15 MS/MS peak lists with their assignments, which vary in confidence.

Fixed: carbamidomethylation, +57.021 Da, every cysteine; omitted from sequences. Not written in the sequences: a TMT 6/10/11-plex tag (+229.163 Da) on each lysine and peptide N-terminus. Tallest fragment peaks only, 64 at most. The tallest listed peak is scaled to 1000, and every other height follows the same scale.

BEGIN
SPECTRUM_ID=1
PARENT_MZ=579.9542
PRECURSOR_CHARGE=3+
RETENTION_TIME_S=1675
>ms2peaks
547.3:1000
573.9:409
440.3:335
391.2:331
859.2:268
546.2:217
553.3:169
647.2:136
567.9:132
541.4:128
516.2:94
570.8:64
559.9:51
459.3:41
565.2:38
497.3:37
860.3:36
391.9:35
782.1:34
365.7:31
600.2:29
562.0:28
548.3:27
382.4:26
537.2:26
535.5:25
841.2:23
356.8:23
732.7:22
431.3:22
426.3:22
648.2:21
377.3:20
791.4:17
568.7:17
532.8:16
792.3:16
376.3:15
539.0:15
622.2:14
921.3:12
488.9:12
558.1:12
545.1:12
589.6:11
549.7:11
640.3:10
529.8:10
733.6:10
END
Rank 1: QTPRS[Phospho]PDSTANVR [0.60]; else QT[Phospho]PRSPDSTANVR [0.30]
Same sequence; the site is what is uncertain.
Annotated peaks, taking the likeliest candidate: 356.8 (b4++), 391.2 (b5-H3PO4++), 440.3 (b5++), 497.3 (b7-H3PO4++), 546.2 (b7++), 547.3 (prec-H3PO4+++), 573.9 (prec-H2O+++), 647.2 (y6), 648.2 (y6 isotope), 732.7 (b11++), 859.2 (y8), 860.3 (y8 isotope)

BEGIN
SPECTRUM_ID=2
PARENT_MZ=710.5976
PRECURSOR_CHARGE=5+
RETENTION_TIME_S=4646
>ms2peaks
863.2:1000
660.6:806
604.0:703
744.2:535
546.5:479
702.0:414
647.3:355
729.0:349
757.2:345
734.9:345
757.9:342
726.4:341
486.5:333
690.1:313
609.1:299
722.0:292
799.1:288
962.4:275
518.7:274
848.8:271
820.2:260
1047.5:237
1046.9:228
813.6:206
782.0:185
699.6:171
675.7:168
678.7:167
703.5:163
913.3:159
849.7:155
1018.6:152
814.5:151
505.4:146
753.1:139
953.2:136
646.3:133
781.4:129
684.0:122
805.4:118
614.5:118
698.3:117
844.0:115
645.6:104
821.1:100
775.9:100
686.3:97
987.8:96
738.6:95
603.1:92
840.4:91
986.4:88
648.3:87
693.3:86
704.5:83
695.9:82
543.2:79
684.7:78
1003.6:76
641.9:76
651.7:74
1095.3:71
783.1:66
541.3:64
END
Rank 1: TPLPTLNERDTEQPTLGHLDSKPSSK [0.90]
Annotated peaks: 541.3 (b3), 546.5 (y6++), 604.0 (y7++), 647.3 (y4), 648.3 (y4 isotope), 660.6 (y8++), 684.0 (b10++), 734.9 (b11++), 744.2 (b18+++), 799.1 (b12++), 863.2 (b13++), 913.3 (y13++), 1003.6 (y23+++), 1018.6 (b16++)

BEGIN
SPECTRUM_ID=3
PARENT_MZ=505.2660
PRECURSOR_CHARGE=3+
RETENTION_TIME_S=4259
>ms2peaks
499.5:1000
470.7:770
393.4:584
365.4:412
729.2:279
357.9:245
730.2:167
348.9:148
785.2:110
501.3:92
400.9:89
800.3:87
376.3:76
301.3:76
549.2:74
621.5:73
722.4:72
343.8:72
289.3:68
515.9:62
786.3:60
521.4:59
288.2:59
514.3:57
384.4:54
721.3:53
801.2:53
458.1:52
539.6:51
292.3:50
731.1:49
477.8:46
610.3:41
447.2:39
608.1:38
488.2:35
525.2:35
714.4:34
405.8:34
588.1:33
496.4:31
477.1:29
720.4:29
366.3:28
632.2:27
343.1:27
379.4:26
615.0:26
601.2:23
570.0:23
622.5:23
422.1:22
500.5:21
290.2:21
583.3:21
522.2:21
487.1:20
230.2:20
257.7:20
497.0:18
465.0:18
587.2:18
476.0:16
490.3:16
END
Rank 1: FHSLAPMYYR [0.60]
Annotated peaks: 348.9 (b4-H2O++ or a1), 357.9 (b4++), 365.4 (y5++), 393.4 (b5++), 400.9 (y6++), 499.5 (prec-H2O+++), 501.3 (y3), 514.3 (b2), 601.2 (b3), 632.2 (y4), 714.4 (b4), 729.2 (y5), 730.2 (y5 isotope), 785.2 (b5), 786.3 (b5 isotope), 800.3 (y6), 801.2 (y6 isotope)

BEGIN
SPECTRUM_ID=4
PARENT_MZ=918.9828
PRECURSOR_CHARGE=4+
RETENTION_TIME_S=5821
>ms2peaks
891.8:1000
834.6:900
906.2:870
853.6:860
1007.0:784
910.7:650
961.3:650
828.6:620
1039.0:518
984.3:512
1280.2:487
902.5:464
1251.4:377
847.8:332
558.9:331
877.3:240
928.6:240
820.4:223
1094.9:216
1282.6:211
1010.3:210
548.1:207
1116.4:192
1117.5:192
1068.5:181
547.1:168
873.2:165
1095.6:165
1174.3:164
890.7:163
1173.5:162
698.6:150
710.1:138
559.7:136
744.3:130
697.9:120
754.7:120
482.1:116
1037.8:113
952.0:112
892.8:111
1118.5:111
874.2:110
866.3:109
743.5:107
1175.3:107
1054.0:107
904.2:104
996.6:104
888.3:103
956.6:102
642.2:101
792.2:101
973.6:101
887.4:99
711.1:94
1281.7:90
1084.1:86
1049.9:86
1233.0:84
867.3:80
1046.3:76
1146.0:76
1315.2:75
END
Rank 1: EGLLSMANAGPNTNGSQFFITTVPTPHLDGK [0.90]
Annotated peaks: 642.2 (b4), 996.6 (y7), 1010.3 (b18++), 1037.8 (y17++), 1094.9 (y18++), 1173.5 (b10), 1281.7 (b23-H2O++)

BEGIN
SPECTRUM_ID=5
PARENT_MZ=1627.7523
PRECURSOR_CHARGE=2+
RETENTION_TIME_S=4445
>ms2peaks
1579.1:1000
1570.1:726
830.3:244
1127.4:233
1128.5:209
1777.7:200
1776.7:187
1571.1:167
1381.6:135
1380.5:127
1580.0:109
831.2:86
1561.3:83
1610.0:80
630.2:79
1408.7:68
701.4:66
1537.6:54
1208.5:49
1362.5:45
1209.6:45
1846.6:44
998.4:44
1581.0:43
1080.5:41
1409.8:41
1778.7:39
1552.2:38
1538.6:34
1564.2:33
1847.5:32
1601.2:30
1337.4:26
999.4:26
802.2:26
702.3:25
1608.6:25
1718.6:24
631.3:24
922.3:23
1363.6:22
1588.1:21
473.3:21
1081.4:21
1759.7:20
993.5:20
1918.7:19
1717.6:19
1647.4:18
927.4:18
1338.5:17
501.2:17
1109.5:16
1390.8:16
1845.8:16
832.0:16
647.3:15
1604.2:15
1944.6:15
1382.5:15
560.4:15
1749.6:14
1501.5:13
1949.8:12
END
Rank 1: EAAEAEPAEPSS[Phospho]PAAEAEGASASSTSSPK [0.85]; else EAAEAEPAEPS[Phospho]SPAAEAEGASASSTSSPK [0.15]
Same sequence; the site is what is uncertain.
Annotated peaks, taking the likeliest candidate: 501.2 (b3), 647.3 (y4), 701.4 (b5), 702.3 (b5 isotope), 802.2 (a6), 830.3 (b6), 831.2 (b6 isotope), 922.3 (y7), 927.4 (b7), 993.5 (y8), 998.4 (b8), 999.4 (b8 isotope), 1080.5 (y9), 1081.4 (y9 isotope), 1127.4 (b9), 1128.5 (b9 isotope), 1208.5 (y11), 1209.6 (y11 isotope), 1337.4 (y12), 1338.5 (y12 isotope), 1380.5 (b12-H3PO4), 1381.6 (b12-H3PO4 isotope), 1408.7 (y13), 1409.8 (y13 isotope), 1537.6 (y14), 1538.6 (y14 isotope), 1579.1 (prec-H3PO4++), 1608.6 (y15), 1717.6 (b15), 1718.6 (b15 isotope), 1776.7 (y17), 1777.7 (y17 isotope), 1845.8 (y18-H3PO4), 1846.6 (b16), 1847.5 (b16 isotope)

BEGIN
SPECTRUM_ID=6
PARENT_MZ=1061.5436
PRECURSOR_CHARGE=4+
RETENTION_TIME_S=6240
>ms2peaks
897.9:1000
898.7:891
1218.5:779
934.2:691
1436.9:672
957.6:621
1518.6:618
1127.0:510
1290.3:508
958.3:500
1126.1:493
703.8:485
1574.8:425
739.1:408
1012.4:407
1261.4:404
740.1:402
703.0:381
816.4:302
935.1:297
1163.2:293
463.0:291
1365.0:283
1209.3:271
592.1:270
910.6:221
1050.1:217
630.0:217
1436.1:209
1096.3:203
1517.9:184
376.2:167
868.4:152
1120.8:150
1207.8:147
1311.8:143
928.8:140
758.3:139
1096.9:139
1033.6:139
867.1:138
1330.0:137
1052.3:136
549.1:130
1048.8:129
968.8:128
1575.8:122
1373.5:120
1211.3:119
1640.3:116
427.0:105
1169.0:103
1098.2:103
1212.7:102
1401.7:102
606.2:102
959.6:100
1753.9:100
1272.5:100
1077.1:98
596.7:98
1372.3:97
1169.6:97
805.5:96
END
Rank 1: KSPLTICFPEYPGSNTYEDAAAYIQTQFESK [0.99]
Annotated peaks: 376.2 (y1), 463.0 (y2), 592.1 (y3), 630.0 (b7++), 703.0 (b8++), 739.1 (y4), 816.4 (b10++), 867.1 (y5), 897.9 (b11++), 1096.3 (y7), 1126.1 (b16++), 1207.8 (b17++), 1209.3 (y8), 1272.5 (b18++), 1330.0 (b19++), 1365.0 (b20++), 1372.3 (y9), 1436.1 (b22++), 1517.9 (b23++)

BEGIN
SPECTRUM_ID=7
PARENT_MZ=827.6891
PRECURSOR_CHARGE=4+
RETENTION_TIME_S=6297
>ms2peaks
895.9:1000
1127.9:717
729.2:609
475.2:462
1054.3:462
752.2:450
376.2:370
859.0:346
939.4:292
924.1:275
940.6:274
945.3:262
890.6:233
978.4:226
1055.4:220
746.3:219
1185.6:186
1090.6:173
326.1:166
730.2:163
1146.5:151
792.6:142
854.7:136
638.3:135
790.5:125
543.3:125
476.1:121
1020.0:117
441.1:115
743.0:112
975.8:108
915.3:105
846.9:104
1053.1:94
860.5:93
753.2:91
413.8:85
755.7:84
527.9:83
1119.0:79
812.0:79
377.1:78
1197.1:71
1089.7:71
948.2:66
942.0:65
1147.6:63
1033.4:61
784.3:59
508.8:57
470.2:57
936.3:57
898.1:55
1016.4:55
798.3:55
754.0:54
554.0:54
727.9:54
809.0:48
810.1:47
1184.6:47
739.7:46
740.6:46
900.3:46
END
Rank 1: TLVGEPLDPDQDLQEADILTYNYVK [0.90]
Annotated peaks: 376.2 (y1), 377.1 (y1 isotope), 413.8 (b6++), 475.2 (y2), 476.1 (y2 isotope), 508.8 (y6++), 543.3 (b3), 638.3 (y3), 729.2 (b5), 730.2 (b5 isotope), 746.3 (b12-H2O++), 752.2 (y4), 753.2 (y4 isotope), 755.7 (b12++), 798.3 (a6), 812.0 (b13++), 900.3 (y13++), 915.3 (y5), 939.4 (b7), 975.8 (b16++), 1016.4 (y6), 1033.4 (b17++), 1054.3 (b8), 1055.4 (b8 isotope), 1127.9 (y17++), 1146.5 (b19++), 1197.1 (b20++)

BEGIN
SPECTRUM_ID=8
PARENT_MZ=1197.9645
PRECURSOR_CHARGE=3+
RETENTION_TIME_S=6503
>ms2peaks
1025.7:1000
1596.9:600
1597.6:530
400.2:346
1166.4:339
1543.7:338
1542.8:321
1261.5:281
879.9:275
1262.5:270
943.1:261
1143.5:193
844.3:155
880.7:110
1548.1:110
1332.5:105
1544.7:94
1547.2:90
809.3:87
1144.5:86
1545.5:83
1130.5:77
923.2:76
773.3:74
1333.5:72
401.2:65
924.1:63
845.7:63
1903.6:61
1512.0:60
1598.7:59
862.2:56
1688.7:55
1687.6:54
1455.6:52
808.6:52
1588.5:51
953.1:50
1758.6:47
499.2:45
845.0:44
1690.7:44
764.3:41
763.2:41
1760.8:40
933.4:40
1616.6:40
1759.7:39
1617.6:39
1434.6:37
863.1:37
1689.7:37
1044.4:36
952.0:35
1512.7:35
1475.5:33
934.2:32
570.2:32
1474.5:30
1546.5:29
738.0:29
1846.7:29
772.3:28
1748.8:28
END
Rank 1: TNSICDGAAAAAAAAAAASGFPLAPEPAALLAVPGAR [0.90]
Annotated peaks: 400.2 (y4), 401.2 (y4 isotope), 499.2 (y5), 570.2 (y6), 844.3 (b17++), 879.9 (b18++), 943.1 (b20-H2O++), 952.0 (b20++), 953.1 (y20++), 1025.7 (b21++), 1166.4 (y26++ or b24++), 1261.5 (y13 or b11), 1332.5 (b12 or y14), 1542.8 (y16), 1543.7 (y16 isotope), 1547.2 (b32++), 1596.9 (b33++), 1616.6 (b16), 1617.6 (b16 isotope), 1687.6 (b17), 1688.7 (b17 isotope), 1758.6 (b18), 1759.7 (b18 isotope)

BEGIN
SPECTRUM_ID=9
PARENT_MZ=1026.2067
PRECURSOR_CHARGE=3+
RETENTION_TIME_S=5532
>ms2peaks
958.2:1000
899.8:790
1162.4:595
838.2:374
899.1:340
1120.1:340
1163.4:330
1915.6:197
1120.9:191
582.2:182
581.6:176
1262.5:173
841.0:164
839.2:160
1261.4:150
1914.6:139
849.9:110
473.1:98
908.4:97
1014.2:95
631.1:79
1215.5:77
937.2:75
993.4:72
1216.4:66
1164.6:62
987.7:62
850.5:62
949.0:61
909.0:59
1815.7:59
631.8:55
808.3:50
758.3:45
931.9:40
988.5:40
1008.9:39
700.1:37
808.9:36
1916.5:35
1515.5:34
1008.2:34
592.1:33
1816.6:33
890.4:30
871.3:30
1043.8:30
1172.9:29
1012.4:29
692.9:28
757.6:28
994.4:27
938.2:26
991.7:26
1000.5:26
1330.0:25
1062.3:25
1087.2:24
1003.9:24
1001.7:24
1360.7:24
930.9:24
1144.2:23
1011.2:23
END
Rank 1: LTQADISEQPAMTTVVPQVPTS[Phospho]PK [0.80]; else LTQADISEQPAMTTVVPQVPT[Phospho]SPK [0.10]
Same sequence; the site is what is uncertain.
Annotated peaks, taking the likeliest candidate: 473.1 (y2), 581.6 (y8++), 582.2 (y9-H3PO4++), 631.1 (y9++), 631.8 (y10-H3PO4++), 757.6 (b12++), 758.3 (b5), 808.3 (b13++), 838.2 (y5), 849.9 (b14-H2O++), 871.3 (b6), 899.1 (b15-H2O++), 908.4 (b15++), 937.2 (y6), 938.2 (y6 isotope), 958.2 (b16++ or b7), 1120.1 (b19++), 1162.4 (y8), 1163.4 (y8 isotope), 1215.5 (b9), 1216.4 (b9 isotope), 1261.4 (y9), 1262.5 (y10-H3PO4), 1815.7 (b15), 1816.6 (b15 isotope)

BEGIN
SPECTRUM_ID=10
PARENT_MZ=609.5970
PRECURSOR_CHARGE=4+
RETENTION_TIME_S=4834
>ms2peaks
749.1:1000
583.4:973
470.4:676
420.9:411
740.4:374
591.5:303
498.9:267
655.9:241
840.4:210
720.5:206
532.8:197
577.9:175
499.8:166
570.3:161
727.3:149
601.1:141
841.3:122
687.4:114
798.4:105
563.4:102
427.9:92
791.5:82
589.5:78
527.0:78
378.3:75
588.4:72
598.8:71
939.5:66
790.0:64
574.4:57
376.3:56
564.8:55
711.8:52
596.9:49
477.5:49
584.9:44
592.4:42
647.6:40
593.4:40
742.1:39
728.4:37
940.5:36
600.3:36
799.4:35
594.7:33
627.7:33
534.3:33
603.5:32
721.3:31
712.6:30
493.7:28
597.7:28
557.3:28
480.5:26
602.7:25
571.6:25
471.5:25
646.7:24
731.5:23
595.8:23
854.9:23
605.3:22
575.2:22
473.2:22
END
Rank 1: ITSPVLVGEENNVVHNQK [0.99]
Annotated peaks: 376.3 (y1), 420.9 (b6++), 427.9 (y5++), 470.4 (b7++), 498.9 (b8++), 532.8 (y12+++), 563.4 (b9++), 570.3 (y13+++), 591.5 (y8++), 655.9 (y9++), 720.5 (y10++), 727.3 (b5), 728.4 (b5 isotope), 749.1 (y11++), 791.5 (b13++), 798.4 (y12++), 840.4 (b6), 841.3 (b6 isotope), 939.5 (b7), 940.5 (b7 isotope)

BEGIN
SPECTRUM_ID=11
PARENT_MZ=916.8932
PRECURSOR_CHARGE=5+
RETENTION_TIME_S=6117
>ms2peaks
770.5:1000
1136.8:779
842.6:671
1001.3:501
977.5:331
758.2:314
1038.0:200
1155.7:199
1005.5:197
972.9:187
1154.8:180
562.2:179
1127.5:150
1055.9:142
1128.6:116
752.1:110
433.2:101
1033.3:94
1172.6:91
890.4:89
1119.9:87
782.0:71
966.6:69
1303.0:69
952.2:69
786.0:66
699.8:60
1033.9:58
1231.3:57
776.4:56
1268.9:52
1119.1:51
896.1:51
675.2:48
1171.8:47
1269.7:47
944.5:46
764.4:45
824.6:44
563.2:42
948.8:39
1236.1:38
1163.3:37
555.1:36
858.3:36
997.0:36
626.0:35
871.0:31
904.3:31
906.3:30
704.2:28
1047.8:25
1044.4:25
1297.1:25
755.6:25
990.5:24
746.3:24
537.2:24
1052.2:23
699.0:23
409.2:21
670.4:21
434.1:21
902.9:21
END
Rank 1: VAEQVGIDKGDIPDLTQAPSSLM[Oxidation]ETLEQHLNTLEGK [0.99]
Annotated peaks: 433.2 (y2), 434.1 (y2 isotope), 562.2 (y3), 563.2 (y3 isotope), 675.2 (y4), 752.1 (y18-H2O+++), 758.2 (y18+++), 776.4 (y5), 842.6 (b12++), 890.4 (y6), 1001.3 (y15++), 1005.5 (b15++), 1119.9 (b17++), 1127.5 (y18-H2O++), 1136.8 (y18++), 1154.8 (b18++), 1172.6 (y19++), 1236.1 (y20++)

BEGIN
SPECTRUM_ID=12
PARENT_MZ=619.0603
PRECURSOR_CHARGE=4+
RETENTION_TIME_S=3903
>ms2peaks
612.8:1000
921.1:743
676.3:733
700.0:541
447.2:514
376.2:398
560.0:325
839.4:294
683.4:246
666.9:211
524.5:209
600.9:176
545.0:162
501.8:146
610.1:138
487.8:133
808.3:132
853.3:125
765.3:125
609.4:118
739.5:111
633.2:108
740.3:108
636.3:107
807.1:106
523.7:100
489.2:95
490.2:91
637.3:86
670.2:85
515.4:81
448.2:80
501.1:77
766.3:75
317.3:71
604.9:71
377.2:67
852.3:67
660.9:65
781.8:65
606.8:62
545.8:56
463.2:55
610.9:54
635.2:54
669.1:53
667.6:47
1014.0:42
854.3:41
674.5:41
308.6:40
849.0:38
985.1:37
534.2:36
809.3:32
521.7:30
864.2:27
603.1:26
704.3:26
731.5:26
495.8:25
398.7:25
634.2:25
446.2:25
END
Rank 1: YFLHDDRDDGVDYWAK [0.70]
Annotated peaks: 376.2 (y1), 377.2 (y1 isotope), 447.2 (y2), 448.2 (y2 isotope), 523.7 (y11+++), 560.0 (b12+++), 633.2 (y3), 634.2 (y3 isotope), 635.2 (b3-H2O), 676.3 (b14+++), 700.0 (b15+++), 781.8 (b11++), 839.4 (b12++), 921.1 (b13++), 1014.0 (b14++)

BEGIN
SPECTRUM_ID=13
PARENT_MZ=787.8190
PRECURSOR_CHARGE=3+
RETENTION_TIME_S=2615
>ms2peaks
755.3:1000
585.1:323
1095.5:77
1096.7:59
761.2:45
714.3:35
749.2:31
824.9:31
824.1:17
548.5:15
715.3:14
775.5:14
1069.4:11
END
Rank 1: SKPLAAS[Phospho]PKPGALK [0.50]; else S[Phospho]KPLAASPKPGALK [0.10]
Same sequence; the site is what is uncertain.
Annotated peaks, taking the likeliest candidate: 548.5 (b7-H3PO4++), 585.1 (y7++), 714.3 (y5), 715.3 (y5 isotope), 755.3 (prec-H3PO4+++), 775.5 (b9-H3PO4++), 824.1 (b10-H3PO4++), 824.9 (b9++)

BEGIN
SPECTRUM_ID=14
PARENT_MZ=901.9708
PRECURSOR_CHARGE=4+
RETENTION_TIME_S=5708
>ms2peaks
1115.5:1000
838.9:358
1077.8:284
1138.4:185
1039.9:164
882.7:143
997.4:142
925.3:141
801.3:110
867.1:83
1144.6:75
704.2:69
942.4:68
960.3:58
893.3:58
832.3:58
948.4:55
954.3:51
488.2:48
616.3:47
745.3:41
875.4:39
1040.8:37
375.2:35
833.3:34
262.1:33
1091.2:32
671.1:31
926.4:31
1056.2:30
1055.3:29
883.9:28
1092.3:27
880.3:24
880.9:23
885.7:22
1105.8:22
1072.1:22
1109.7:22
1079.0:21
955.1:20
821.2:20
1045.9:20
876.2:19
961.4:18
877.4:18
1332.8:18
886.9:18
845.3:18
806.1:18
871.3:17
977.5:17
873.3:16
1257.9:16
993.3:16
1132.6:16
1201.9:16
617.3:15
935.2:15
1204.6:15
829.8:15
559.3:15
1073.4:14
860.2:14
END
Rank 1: GPHAKVS[Phospho]PVNDVDVGVYQLMQSEQLLSR [0.98]
Annotated peaks: 262.1 (y2), 375.2 (y3), 488.2 (y4), 616.3 (y5), 617.3 (y5 isotope), 745.3 (y6), 801.3 (b18+++), 832.3 (y7), 833.3 (y7 isotope), 838.9 (b19+++), 867.1 (y15-H2O++), 882.7 (b20+++), 925.3 (b21+++), 942.4 (y8-H2O), 1039.9 (b24+++), 1077.8 (b25+++), 1115.5 (b26+++)

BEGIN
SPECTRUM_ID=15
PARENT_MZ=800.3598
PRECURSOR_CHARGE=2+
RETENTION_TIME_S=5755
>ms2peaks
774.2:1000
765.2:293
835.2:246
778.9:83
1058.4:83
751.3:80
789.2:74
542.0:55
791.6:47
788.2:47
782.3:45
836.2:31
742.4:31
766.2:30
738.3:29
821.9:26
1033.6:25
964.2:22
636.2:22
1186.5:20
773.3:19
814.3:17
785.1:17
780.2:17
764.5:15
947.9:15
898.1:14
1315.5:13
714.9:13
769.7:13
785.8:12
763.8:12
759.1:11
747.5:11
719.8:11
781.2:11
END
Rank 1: ADGYEPPVQES[Phospho]V [0.85]
Annotated peaks: 542.0 (y4), 636.2 (b4), 738.3 (y6), 765.2 (b5), 766.2 (b5 isotope), 835.2 (y7), 836.2 (y7 isotope), 964.2 (y8), 1058.4 (b8), 1186.5 (b9), 1315.5 (b10)

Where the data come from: The sample analysed here came from Mus musculus. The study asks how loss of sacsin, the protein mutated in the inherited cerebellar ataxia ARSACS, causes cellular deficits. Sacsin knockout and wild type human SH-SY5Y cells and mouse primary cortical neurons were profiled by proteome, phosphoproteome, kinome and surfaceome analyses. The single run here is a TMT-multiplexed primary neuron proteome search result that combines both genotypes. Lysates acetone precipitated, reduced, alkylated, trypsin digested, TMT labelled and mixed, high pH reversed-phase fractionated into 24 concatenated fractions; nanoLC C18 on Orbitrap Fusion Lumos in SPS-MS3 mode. Peptides were produced with trypsin as the protease. Fragmentation type: CID. Fragment masses are of low resolution, good to about 0.5 m/z.